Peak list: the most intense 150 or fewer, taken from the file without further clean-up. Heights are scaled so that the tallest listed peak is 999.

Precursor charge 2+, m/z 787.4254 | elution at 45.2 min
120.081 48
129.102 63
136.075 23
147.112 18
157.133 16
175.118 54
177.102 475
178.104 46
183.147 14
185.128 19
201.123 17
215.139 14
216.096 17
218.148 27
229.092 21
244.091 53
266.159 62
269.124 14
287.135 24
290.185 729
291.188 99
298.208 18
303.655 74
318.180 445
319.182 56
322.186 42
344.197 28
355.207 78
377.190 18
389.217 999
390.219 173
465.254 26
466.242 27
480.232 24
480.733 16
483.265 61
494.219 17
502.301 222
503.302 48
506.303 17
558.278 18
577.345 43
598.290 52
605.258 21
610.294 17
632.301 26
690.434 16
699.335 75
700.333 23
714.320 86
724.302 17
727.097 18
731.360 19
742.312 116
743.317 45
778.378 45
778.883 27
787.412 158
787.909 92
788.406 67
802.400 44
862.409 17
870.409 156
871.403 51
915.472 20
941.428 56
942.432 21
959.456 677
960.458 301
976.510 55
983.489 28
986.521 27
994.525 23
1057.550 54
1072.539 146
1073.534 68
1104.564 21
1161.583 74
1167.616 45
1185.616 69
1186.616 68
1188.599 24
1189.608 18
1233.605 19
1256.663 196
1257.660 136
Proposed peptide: [Carbamidomethyl]-FLALLPYTDQHKA, probability 75%; or another sequence or form, probability 25%
Observed mass: 1572.836 Da
Fragment assignments: y2 = 218.15 | y3 = 355.21 | y4 = 483.27 | y5 = 598.29 | y6 = 699.34 | y7 = 862.41 | y8 = 959.46 | y8++ = 480.23 | y9 = 1072.54 | y10 = 1185.62 | y11 = 1256.66 | b2 = 318.18 | b3 = 389.22 | b4 = 502.30 | y2-NH3 = 201.12 | y4-H2O = 465.25 | y4-NH3 = 466.24 | y10-H2O = 1167.62 | a1 = 177.10 | a2 = 290.19 | int. LA-CO = 157.13 | int. LA = 185.13 | int. DQ-CO = 216.10 | int. DQ = 244.09 | int. HK = 266.16 | int. PYTDQ = 605.26 | int. PYTDQH = 742.31 | immonium F = 120.08 | immonium Y = 136.08 | a1 iso1 = 178.10 | a2 iso1 = 291.19 | b2 iso1 = 319.18 | b3 iso1 = 390.22 | y8++ iso1 = 480.73 | b4 iso1 = 503.30 | y6 iso1 = 700.33 | int. PYTDQH iso1 = 743.32 | y8 iso1 = 960.46 | y9 iso1 = 1073.53 | y10 iso1 = 1186.62 | y11 iso1 = 1257.66

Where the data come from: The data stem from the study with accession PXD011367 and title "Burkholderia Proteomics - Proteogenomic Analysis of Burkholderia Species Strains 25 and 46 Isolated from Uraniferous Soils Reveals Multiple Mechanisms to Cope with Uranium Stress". The origin of the sample is Burkholderia sp. H5.7(2011). Experimental condition: strain: SRS-46; genome: SAMN08567954; material: cells; treatment: uranyl nitrate; dose: 1000 µM uranium; time: 1 day; medium: 4 M medium with 0.04% yeast extract. Protease for the digest: trypsin. Spectrometer: Q Exactive.